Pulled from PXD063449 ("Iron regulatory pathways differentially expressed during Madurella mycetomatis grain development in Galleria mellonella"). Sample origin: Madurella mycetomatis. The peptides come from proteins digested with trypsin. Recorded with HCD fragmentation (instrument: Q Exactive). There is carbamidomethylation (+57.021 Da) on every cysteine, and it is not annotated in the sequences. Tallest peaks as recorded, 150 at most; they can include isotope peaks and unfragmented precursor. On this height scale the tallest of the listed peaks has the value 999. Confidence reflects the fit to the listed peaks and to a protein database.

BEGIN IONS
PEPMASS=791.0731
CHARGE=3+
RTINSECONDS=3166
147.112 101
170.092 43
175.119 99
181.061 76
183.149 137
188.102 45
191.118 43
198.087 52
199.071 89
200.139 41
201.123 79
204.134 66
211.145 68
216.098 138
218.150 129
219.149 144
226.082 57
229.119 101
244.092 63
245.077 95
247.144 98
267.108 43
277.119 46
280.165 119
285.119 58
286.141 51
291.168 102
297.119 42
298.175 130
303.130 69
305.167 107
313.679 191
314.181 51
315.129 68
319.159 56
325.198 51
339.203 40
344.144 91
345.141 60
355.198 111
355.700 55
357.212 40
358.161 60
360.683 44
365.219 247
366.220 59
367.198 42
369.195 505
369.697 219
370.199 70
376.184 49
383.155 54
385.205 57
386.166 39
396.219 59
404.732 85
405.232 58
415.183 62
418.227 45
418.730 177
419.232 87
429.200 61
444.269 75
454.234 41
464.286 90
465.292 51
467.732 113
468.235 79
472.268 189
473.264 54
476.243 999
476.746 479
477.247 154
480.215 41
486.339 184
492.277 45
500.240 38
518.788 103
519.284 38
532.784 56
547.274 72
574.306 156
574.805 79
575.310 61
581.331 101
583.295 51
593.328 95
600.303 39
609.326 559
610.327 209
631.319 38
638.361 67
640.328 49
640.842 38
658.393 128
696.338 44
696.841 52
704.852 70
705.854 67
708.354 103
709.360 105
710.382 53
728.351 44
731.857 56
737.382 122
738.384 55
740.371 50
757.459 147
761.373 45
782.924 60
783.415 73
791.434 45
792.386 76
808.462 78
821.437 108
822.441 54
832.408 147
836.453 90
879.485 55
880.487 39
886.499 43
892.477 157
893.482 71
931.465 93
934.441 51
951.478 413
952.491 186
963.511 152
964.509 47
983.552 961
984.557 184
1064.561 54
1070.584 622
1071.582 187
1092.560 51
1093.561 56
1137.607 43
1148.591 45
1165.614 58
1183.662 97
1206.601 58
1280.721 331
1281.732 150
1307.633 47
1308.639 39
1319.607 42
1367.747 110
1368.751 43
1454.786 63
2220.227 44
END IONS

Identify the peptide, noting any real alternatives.
RPAFHQVDITNEAALDEVFAK 99%

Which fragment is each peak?
b8 2+: 476.243
b5: 609.326
b6 2+: 369.195
b8 2+ iso1: 476.746
b8: 951.478
y3: 365.219
b6 2+ iso1: 369.697
b5 iso1: 610.327
b4: 472.268
b7 2+: 418.730
y8: 892.477
b10-H2O 2+: 574.306
b8 2+ iso2: 477.247
y9: 963.511
int(VF-CO): 219.149
y2: 218.150
b6: 737.382
b8-NH3 2+: 467.732
y7: 821.437
b5 2+: 305.167
y6: 708.354
a5: 581.331
y1: 147.112
int(DI): 229.119
int(VF): 247.144
int(DE): 245.077
y5: 593.328
int(DEV): 344.144
b7: 836.453
y4: 464.286
b7 2+ iso1: 419.232
b10-H2O 2+ iso1: 574.805
y2-NH3: 201.123
b8-NH3 2+ iso1: 468.235
a7: 808.462
a4: 444.269
y8 iso1: 893.482
b12 2+: 704.852
b6 2+ iso2: 370.199
int(NEA): 315.129
int(NE): 244.092
int(ALDE): 429.200
b10-H2O 2+ iso2: 575.310
int(LDE): 358.161
int(TNE): 345.141
y3 iso1: 366.220
b10: 1165.614
y11: 1206.601
int(EAAL): 385.205
int(NE-H2O): 226.082
b9 2+: 532.784
y10 iso1: 1093.561
b13-NH3 2+: 731.857
b6 iso1: 738.384
y7 iso1: 822.441
b9: 1064.561
b12-NH3 2+ iso1: 696.841
b8-NH3: 934.441
b3: 325.198
y4 iso1: 465.292
y10: 1092.560
b13 2+: 740.371
int(EVF): 376.184
b11 2+: 640.328
y9 iso1: 964.509
y12: 1307.633
b10-NH3: 1148.591
b6-NH3 2+: 360.683
b12-NH3 2+: 696.338
int(NEA-H2O): 297.119
y2-H2O: 200.139
y12 iso1: 1308.639
int(NEAA): 386.166
b11-H2O 2+: 631.319
Likely interfering peptide: QSSPISPEVGDLVVR, charge 2, m/z 791.93; its peaks: y1 175.119, b2 216.098, b3 303.130, y4 486.339, b6 600.303, y7 757.459, y8 886.499, y9 983.552, y10 1070.584, y11 1183.662, y12 1280.721, y13 1367.747, y14 1454.786